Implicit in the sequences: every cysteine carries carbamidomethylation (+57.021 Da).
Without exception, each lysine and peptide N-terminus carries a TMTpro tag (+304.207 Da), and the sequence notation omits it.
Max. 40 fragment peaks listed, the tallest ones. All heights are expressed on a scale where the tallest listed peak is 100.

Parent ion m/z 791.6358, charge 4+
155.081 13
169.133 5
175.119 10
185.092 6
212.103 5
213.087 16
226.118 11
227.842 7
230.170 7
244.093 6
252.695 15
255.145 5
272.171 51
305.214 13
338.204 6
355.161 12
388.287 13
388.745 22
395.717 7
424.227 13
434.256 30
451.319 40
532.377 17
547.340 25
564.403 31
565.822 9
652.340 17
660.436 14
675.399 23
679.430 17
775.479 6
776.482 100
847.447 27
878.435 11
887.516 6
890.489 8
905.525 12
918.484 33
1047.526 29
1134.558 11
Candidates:
1) ELQDGAESNGGGGGGGAGSGGGPGAEPDLK | 90%
Molecular formula: C117[13C]14H209N35[15N]4O51
Mass error: -5.4 ppm
Bond coverage: 13 of 29
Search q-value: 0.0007
Species: Homo sapiens
Neutral mass: 3162.514 Da
Annotated peaks: int(GP) 155.081; int(PD-CO) 185.092; int(GGP) 212.103; int(PD) 213.087; int(PGA) 226.118; int(QD) 244.093; cleaved tag 305.214; int(PGAE) 355.161; y4 2+ 388.745; b1 434.256; y1 451.319; b2 547.340; y2 564.403; y8 2+ 565.822; b3 675.399; y3 679.430; y4 776.482; b5 847.447; y5-H2O 887.516; a6 890.489; y5 905.525; b6 918.484; b7 1047.526; b8 1134.558

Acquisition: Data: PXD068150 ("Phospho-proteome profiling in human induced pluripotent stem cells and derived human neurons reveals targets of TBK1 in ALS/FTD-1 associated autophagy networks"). Species of origin: Homo sapiens. The study identifies TBK1 phosphorylation targets linked to ALS/FTD by comparing isogenic induced pluripotent stem cell lines with different TBK1 genotypes, both as proliferating stem cells and as induced excitatory neurons. Samples were multiplexed with TMTpro 18-plex labels and analysed by phosphoproteomics normalised to protein abundance. Sample conditions: method: TMTpro 18-plex, Orbitrap HCD MS2. Enzyme: trypsin. The spectra were recorded with HCD fragmentation.